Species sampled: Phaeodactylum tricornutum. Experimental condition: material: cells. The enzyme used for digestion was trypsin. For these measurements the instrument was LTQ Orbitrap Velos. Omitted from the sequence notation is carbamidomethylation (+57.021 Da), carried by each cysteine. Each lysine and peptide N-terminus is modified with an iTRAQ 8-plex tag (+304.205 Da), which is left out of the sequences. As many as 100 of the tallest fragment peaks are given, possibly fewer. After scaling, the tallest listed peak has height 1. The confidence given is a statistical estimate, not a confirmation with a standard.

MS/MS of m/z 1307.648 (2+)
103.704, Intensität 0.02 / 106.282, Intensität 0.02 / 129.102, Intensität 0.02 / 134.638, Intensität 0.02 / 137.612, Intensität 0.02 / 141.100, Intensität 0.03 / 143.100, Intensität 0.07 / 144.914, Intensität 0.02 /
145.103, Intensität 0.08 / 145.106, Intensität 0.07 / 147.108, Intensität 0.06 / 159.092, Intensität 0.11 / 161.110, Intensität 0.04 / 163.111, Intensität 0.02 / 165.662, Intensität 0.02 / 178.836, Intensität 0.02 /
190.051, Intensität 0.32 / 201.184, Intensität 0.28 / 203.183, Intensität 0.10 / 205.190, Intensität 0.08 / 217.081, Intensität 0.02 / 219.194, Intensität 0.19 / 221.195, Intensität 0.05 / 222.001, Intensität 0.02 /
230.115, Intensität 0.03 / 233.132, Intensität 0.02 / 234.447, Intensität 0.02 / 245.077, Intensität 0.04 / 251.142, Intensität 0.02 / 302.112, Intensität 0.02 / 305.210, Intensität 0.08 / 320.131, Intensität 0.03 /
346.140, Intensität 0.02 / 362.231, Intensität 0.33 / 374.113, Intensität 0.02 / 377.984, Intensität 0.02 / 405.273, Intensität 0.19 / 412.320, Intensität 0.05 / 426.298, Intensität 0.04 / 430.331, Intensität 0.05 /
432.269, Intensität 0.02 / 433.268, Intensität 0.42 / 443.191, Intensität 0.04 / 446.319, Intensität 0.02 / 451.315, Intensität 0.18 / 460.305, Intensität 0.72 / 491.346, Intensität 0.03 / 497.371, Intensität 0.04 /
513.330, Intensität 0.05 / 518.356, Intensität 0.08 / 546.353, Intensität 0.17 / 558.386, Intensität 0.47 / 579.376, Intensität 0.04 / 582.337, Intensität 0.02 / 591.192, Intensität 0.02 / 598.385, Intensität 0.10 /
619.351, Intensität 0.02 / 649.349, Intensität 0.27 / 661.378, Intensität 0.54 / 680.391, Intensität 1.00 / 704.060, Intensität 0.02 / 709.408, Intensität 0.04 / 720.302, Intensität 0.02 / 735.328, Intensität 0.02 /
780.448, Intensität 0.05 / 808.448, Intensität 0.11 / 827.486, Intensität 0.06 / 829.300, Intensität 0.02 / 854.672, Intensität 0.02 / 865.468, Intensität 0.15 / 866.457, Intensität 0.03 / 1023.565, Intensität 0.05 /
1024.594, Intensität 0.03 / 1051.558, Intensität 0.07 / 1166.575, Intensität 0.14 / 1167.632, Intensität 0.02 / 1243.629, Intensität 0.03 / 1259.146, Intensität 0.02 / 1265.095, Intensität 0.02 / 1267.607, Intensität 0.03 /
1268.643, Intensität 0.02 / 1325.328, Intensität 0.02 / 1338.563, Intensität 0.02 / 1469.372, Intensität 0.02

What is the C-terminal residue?
Lysine [K].

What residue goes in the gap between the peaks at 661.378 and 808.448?
Measured gap 147.070 versus residue mass 147.068: a match to phenylalanine (F).

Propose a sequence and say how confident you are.
* GAIDFGWDTFDEETQFK (confidence 99%)

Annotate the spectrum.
{"b4": 661.378, "b2": 433.268, "b1": 362.231, "a2": 405.273, "y1": 451.315, "b3": 546.353, "b6": 865.468, "b8": 1166.575, "b5": 808.448, "Imm-W": 159.092, "y2": 598.385, "a3": 518.356, "whole tag": 305.210, "b7": 1051.558, "y4": 827.486, "a5": 780.448, "y3-NH3": 709.408, "b9": 1267.607}

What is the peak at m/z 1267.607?
The annotation at m/z 1267.607 is b9, which stands for the first 9 residues (GAIDFGWDT), charge 1+.

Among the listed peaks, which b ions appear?
b1, b2, b3, b4, b5, b6, b7, b8 and b9.